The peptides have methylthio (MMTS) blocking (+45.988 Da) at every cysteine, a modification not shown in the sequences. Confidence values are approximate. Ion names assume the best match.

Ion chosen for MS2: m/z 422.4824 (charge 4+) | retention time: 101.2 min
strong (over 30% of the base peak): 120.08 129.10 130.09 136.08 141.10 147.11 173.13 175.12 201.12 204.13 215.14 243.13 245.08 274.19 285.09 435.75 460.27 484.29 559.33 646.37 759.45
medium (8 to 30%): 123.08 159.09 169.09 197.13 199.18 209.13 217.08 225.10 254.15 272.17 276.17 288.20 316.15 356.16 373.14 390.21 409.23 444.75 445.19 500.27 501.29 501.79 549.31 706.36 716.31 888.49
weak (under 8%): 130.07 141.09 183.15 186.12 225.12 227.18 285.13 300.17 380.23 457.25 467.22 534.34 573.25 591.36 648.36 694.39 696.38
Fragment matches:
* 147.11 = y(1) +K
* 559.33 = y(4) +HFK
* 646.37 = y(5) +S
* 759.45 = y(6) +I
* 380.23 = y(6)^2+
* 888.49 = y(7) +E
* 444.75 = y(7)^2+
* 501.29 = y(8)^2+ +I
* 201.12 = b(2) +TV
* 316.15 = b(3) +D
* 445.19 = b(4) +E
* 573.25 = b(5) +Q
* 129.10 = y(1)-H2O
* 130.09 = y(1)-NH3
* 435.75 = y(7)-H2O^2+
* 173.13 = a(2)
* 373.14 = int DEQ
* 467.22 = int EISH
* 120.08 = Imm-F
* 501.79 = y(8)^2+ M+1
Rank 1: TVDEQLIEISHFKK
Certainty: 99%
Next best: nothing close
Formula: C76H123N19O24
Error: +1.0 ppm
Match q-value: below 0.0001
Measured neutral mass: 1685.900 Da
Stretches of unproven order: T1-V2, H11-K13

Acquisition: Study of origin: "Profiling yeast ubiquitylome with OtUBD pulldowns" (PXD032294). The biological material was derived from Saccharomyces cerevisiae. Recorded for this sample: material: whole cell lysate, affinity pulldown eluate; medium: YPD; time: mid-exponential phase. Proteins were proteolysed with trypsin. Spectra were acquired on Q Exactive.